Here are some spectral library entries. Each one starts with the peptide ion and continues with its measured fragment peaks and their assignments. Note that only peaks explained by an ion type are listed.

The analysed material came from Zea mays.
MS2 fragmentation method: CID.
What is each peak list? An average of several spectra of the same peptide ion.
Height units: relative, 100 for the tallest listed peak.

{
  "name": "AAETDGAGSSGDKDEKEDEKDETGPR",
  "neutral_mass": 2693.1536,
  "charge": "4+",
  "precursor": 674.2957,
  "msms": [[102.056, 26.3, "imm. E"], [115.088, 79.4, "a2+"], [143.082, 100.0, "b2+"], [272.120, 18.8, "b3+"], [274.101, 13.8, "int. TDG"], [430.235, 18.2, "y4+"], [466.220, 10.9, "y8++"], [559.275, 21.1, "y5+"], [693.643, 24.4, "y19+++"], [717.316, 17.0, "y20+++"], [736.329, 41.1, "y21+++"], [774.670, 27.9, "y22+++"], [802.398, 14.4, "y7+"], [808.348, 80.2, "b24+++"], [808.354, 46.2, "y23+++"], [851.369, 32.6, "y24+++"], [851.704, 86.3, "y24+++ M+1"], [924.404, 7.4, "y16++"], [931.455, 21.9, "y8+"], [967.918, 10.2, "y17++"], [1039.960, 24.8, "y19++"], [1046.464, 10.6, "y9+"], [1175.506, 7.3, "y10+"]]
}
Match confidence: 0.99

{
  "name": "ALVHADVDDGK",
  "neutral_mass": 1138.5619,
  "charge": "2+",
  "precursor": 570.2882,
  "msms": [[204.130, 8.7, "y2+"], [237.129, 7.2, "int. VH"], [284.190, 4.6, "b3+"], [319.154, 18.6, "y3+"], [324.124, 7.0, "int. HAD"], [393.254, 13.3, "a4+"], [419.680, 4.8, "y8-H2O++"], [421.250, 27.2, "b4+"], [428.686, 55.1, "y8++"], [434.181, 12.1, "y4+"], [464.290, 6.3, "a5+"], [478.220, 30.9, "y9++"], [492.284, 15.3, "b5+"], [533.249, 23.6, "y5+"], [534.759, 12.1, "y10++"], [561.273, 6.9, "precursor-H2O++"], [607.311, 21.7, "b6+"], [648.273, 43.4, "y6+"], [678.384, 3.3, "a7+"], [701.301, 8.8, "y7-H2O+"], [706.378, 12.4, "b7+"], [719.310, 100.0, "y7+"], [821.402, 23.0, "b8+"], [838.356, 14.0, "y8-H2O+"], [856.367, 99.2, "y8+"], [936.434, 26.1, "b9+"], [955.434, 31.4, "y9+"], [993.453, 6.0, "b10+"]]
}
Match confidence: 0.99

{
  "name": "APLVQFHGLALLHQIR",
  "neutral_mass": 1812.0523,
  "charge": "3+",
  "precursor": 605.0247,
  "msms": [[282.177, 18.0, "b3+"], [381.244, 18.6, "b4+"], [417.210, 26.5, "b8-NH3++"], [482.265, 20.0, "b9++"], [510.808, 35.3, "y9++"], [553.310, 67.2, "y4+"], [579.338, 46.3, "y10++"], [581.337, 72.6, "y15+++"], [652.873, 23.2, "y11++"], [666.394, 42.7, "y5+"], [708.391, 44.4, "y12-NH3++"], [716.904, 52.4, "y12++"], [766.436, 100.0, "y13++"], [779.480, 34.3, "y6+"], [793.410, 14.9, "b7+"], [822.977, 69.3, "y14++"], [850.512, 66.9, "y7+"], [862.988, 15.7, "y15-NH3++"], [871.508, 45.7, "y15++"], [871.998, 25.1, "y15++ M+1"], [1020.622, 59.1, "y9+"], [1034.567, 10.1, "b10+"], [1147.651, 8.8, "b11+"]]
}
Match confidence: 0.99

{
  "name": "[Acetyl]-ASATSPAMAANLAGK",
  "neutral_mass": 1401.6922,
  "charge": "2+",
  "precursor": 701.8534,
  "msms": [[254.109, 12.1, "b3-H2O+"], [272.119, 11.3, "b3+"], [275.165, 6.7, "y3+"], [355.154, 25.5, "b4-H2O+"], [371.169, 3.1, "int. PAMA"], [373.163, 12.5, "b4+"], [374.171, 3.7, "b4+ M+1"], [388.249, 5.0, "y4+"], [442.186, 29.8, "b5-H2O+"], [472.246, 9.1, "y10++"], [485.262, 3.3, "y5-NH3+"], [502.291, 8.6, "y5+"], [515.765, 8.3, "y11++"], [556.243, 7.6, "int. PAMAAN"], [573.325, 17.5, "y6+"], [628.285, 5.9, "b7+"], [644.363, 20.0, "y7+"], [775.403, 21.9, "y8+"], [846.435, 23.1, "y9+"], [926.467, 4.0, "y10-NH3+"], [943.488, 100.0, "y10+"], [1030.521, 33.0, "y11+"], [1131.566, 12.9, "y12+"]]
}
Match confidence: 0.99

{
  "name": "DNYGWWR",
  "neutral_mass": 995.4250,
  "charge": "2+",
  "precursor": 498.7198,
  "msms": [[212.061, 6.9, "b2-H2O+"], [294.139, 6.5, "y4-NH3++"], [344.166, 11.4, "y2-NH3+"], [361.192, 48.4, "y2+"], [362.201, 10.0, "y2+ M+1"], [547.268, 46.3, "y3+"], [604.287, 100.0, "y4+"], [605.299, 19.8, "y4+ M+1"], [606.293, 11.1, "y4+ M+2"], [767.354, 90.9, "y5+"], [768.347, 35.7, "y5+ M+1"]]
}
Match confidence: 0.98